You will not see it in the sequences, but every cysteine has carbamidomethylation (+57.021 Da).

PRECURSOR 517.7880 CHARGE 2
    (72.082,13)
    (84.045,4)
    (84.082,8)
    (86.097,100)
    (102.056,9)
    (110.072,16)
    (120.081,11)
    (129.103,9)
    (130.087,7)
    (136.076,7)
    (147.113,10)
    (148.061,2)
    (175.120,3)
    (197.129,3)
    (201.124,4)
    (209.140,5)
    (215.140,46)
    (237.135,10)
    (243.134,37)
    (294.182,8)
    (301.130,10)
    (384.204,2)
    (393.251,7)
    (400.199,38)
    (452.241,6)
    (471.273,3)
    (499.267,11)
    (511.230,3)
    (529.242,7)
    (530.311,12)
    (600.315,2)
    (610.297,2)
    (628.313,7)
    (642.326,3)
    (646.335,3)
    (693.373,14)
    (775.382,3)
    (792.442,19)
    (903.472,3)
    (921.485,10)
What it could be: {"LEVYHVFK": "very strong, 99%"}
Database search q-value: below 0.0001; Neutral mass: 1033.561 Da
Fragment ions: imm. L/I = 86.097 | a2 = 215.140 | internal-VYH = 400.199 | b2 = 243.134 | y6 = 792.442 | imm. H = 110.072 | y5 = 693.373 | imm. V = 72.082 | y4 = 530.311 | imm. F = 120.081 | internal-VYHV = 499.267 | y1 = 147.113 | internal-HV = 237.135 | internal-YH = 301.130 | y7 = 921.485 | imm. E = 102.056 | y1-H2O = 129.103 | imm. K-NH3 = 84.082 | y2 = 294.182 | y1-NH3 = 130.087 | internal-EVYH = 529.242 | imm. Y = 136.076 | y3 = 393.251 | y7-H2O^2 = 452.241 | internal-HV-CO = 209.140 | imm. E-H2O = 84.045 | b5 = 642.326 | y7-H2O = 903.472 | internal-HVF = 384.204

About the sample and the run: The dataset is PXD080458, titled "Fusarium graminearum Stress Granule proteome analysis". Material from Fusarium graminearum was analysed. Conditions of this sample: extract: stress granule-enriched fraction. The proteins were cleaved with trypsin. Measured on Q Exactive.